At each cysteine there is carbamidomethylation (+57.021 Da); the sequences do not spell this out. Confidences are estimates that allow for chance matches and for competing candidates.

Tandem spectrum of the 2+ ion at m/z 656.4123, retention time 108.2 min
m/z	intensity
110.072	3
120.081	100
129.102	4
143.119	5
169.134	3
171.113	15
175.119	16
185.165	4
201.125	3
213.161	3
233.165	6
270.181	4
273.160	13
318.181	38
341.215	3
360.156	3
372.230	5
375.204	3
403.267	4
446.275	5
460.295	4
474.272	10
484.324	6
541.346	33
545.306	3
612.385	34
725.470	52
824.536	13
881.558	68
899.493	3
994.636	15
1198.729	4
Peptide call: IGFLGVLAGPLVR (prob. 0.99)
Modifications: none
Error: +2.0 ppm
Matched intensity: 85%
Matched peaks: 175.119 = y1 +R, 484.324 = y4 +PLV, 541.346 = y5 +G, 612.385 = y6 +A, 725.470 = y7 +L, 824.536 = y8 +V, 881.558 = y9 +G, 994.636 = y10 +L, 1198.729 = y12 +GF, 171.113 = b2 +IG, 318.181 = b3 +F, 143.119 = a2, 185.165 = internal VL-CO, 213.161 = internal VL, 270.181 = internal LGV, 375.204 = internal GFLG, 120.081 = immonium F

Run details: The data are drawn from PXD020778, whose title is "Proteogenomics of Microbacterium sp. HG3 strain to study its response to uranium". The biological material was derived from Microbacterium sp. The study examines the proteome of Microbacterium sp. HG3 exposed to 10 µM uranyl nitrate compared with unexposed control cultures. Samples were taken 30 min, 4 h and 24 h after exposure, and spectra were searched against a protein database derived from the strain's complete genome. The sample: strain: HG3. The protein sample was treated with trypsin for digestion. Data acquired on Q Exactive HF.